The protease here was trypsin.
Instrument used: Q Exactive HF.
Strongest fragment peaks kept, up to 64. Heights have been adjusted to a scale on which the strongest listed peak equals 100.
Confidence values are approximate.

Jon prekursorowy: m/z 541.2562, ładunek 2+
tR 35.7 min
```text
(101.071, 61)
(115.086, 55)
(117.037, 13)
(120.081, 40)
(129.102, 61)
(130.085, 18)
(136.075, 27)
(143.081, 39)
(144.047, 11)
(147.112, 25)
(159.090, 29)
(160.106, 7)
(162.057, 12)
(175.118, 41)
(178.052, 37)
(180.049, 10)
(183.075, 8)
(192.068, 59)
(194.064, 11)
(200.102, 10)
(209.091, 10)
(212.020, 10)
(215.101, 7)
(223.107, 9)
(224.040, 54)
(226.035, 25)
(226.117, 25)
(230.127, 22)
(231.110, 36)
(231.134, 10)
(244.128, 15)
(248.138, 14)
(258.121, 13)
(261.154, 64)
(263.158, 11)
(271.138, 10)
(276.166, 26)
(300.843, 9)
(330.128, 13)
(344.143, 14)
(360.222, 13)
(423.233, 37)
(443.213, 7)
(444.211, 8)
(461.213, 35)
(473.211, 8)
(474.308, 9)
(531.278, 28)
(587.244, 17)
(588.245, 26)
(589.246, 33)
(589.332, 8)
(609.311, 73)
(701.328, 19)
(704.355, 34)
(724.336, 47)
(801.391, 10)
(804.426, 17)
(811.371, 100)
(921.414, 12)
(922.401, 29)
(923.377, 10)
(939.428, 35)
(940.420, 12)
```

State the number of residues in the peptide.
Peptide length = 9 residues.

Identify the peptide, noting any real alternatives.
AAQSDWFTR, secure, 99%

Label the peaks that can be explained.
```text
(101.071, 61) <Imm-Q>
(115.086, 55) <a2+>
(117.037, 13) <none>
(120.081, 40) <Imm-F>
(129.102, 61) <none>
(130.085, 18) <none>
(136.075, 27) <none>
(143.081, 39) <b2+>
(144.047, 11) <none>
(147.112, 25) <none>
(159.090, 29) <Imm-W>
(160.106, 7) <none>
(162.057, 12) <none>
(175.118, 41) <y1+>
(178.052, 37) <none>
(180.049, 10) <none>
(183.075, 8) <none>
(192.068, 59) <none>
(194.064, 11) <none>
(200.102, 10) <none>
(209.091, 10) <none>
(212.020, 10) <none>
(215.101, 7) <none>
(223.107, 9) <none>
(224.040, 54) <none>
(226.035, 25) <none>
(226.117, 25) <none>
(230.127, 22) <none>
(231.110, 36) <none>
(231.134, 10) <none>
(244.128, 15) <none>
(248.138, 14) <none>
(258.121, 13) <none>
(261.154, 64) <none>
(263.158, 11) <none>
(271.138, 10) <b3+>
(276.166, 26) <y2+>
(300.843, 9) <none>
(330.128, 13) <none>
(344.143, 14) <none>
(360.222, 13) <none>
(423.233, 37) <y3+>
(443.213, 7) <none>
(444.211, 8) <none>
(461.213, 35) <y7-H2O++>
(473.211, 8) <none>
(474.308, 9) <none>
(531.278, 28) <none>
(587.244, 17) <none>
(588.245, 26) <none>
(589.246, 33) <none>
(589.332, 8) <none>
(609.311, 73) <y4+>
(701.328, 19) <none>
(704.355, 34) <none>
(724.336, 47) <y5+>
(801.391, 10) <none>
(804.426, 17) <none>
(811.371, 100) <y6+>
(921.414, 12) <y7-H2O+>
(922.401, 29) <y7-NH3+>
(923.377, 10) <none>
(939.428, 35) <y7+>
(940.420, 12) <none>
```

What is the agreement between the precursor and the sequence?
The calculated m/z equals 541.2567; accordingly, the error equals -0.9 ppm.